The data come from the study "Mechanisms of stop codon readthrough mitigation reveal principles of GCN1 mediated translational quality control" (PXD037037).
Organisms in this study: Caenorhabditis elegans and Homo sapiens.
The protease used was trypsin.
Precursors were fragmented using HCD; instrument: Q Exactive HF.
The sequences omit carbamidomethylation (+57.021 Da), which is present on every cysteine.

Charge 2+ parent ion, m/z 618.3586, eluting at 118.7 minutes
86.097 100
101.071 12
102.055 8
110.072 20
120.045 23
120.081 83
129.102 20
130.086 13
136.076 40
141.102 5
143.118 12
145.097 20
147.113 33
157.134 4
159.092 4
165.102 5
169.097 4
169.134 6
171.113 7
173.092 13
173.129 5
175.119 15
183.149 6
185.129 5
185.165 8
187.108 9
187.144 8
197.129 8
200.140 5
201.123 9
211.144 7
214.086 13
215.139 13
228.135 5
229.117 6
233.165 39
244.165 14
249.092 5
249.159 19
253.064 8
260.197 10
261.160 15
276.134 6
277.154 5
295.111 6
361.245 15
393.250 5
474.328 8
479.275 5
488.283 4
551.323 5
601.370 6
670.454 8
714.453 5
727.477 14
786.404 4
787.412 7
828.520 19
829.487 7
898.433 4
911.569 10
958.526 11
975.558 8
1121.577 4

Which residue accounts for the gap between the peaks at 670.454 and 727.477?
The observed gap, 57.023, agrees with the residue mass of glycine (G), 57.021.

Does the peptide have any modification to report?
Yes. Present: oxidation on M3.

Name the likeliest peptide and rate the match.
LFM[+15.9949]TGPVITIK
Estimated confidence: secure, 99%

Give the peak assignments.
y_1 (147.11), y_2 (260.20), y_3 (361.25), y_4 (474.33), y_6 (670.45), y_7 (727.48), y_8 (828.52), y_9 (975.56), y_9 2+ (488.28), b_2 (261.16), y_1-H2O (129.10), y_1-NH3 (130.09), y_9-NH3 (958.53), y_9-H2O 2+ (479.28), a_2 (233.17), int(PV-CO) (169.13), int(IT-CO) (187.14), int(PV) (197.13), int(IT) (215.14), int(M[+15.9949]T) (249.09), int(FM[+15.9949]) (295.11), immonium L/I (86.10), immonium F (120.08)